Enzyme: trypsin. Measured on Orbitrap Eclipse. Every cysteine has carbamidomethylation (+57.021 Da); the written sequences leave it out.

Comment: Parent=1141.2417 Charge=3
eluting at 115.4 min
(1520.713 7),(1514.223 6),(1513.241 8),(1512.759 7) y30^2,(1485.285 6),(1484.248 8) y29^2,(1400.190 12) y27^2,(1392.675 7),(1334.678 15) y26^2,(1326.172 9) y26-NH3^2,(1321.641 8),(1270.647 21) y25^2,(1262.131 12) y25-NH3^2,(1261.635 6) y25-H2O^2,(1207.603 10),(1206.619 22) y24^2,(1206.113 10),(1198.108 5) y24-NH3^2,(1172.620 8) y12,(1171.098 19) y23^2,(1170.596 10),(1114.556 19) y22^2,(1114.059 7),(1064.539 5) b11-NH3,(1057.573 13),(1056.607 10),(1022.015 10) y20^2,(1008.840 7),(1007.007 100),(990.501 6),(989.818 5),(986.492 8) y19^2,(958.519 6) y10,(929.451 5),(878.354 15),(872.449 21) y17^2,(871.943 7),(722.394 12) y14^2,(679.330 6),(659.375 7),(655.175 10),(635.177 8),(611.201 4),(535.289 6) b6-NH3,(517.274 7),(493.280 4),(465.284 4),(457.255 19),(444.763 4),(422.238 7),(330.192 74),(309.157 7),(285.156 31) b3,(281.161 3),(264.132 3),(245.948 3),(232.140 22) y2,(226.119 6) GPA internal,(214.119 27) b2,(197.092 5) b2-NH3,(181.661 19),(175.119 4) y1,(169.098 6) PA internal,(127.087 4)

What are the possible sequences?
1. VNALGPAMQQALNAAIDNADRDDVGALVITGN[Deamidated]GR (85%)